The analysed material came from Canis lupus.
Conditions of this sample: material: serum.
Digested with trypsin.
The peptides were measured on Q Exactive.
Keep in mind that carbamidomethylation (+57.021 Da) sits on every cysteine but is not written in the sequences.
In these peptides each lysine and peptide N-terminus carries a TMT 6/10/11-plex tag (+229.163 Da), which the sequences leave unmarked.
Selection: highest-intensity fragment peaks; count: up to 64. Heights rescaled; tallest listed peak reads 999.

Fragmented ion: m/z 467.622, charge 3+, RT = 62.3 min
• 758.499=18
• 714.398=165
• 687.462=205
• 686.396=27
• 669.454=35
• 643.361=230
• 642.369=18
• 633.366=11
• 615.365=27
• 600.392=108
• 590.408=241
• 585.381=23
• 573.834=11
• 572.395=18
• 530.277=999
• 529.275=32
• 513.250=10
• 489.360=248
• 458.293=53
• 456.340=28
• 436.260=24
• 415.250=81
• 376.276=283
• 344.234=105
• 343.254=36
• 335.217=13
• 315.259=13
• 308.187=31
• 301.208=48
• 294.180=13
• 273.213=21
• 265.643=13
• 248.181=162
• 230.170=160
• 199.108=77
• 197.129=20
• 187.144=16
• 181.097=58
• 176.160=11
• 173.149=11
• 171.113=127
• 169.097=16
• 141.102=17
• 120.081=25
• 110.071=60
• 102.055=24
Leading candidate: ANDIAPTLK
Reliability: 99%
Formula: C57[13C]8H111N13[15N]2O18 | Bonds covered: 8 of 8 | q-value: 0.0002
Ion assignments: 530.277 is b3 | 376.276 is y1 | 489.360 is y2 | 590.408 is y3 | 643.361 is b4 | 687.462 is y4 | 714.398 is b5 | 230.170 is whole tag | 171.113 is internal PT-CO | 344.234 is y4++ | 415.250 is b2 | 199.108 is internal PT | 181.097 is internal PT-H2O | 301.208 is b1 | 669.454 is y4-H2O | 615.365 is a4 | 273.213 is a1 | 572.395 is y3-H2O | 758.499 is y5 | 141.102 is internal AP-CO | 169.097 is internal AP | 513.250 is b3-NH3